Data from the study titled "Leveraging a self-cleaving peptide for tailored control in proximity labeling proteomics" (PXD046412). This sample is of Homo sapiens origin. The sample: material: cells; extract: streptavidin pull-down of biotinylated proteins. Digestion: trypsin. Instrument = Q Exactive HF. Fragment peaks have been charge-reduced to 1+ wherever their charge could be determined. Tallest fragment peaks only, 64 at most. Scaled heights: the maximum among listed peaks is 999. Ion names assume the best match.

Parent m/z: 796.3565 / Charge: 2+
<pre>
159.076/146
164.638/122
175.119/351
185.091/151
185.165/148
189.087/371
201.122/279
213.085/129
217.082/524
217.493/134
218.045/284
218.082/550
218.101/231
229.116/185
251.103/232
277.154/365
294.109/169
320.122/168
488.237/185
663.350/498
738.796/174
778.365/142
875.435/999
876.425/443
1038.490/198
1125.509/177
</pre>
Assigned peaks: 175.119 y1, 663.350 y5, 875.435 y7, 1038.490 y8, 217.082 b2, 189.087 a2
Peptide: SEYSSYPDINFNR
How sure: very likely, 90%
PTMs: none
Calculated mass: 1590.6951 Da
Error: +2.1 ppm
Matched intensity: 40%
Cleavages seen: 5 of 12
Source protein: Poly(ADP-ribose) glycohydrolase (PARG, Q86W56)
Protein positions: 651-663
Protein's organism: Homo sapiens
Observed mass: 1590.698 Da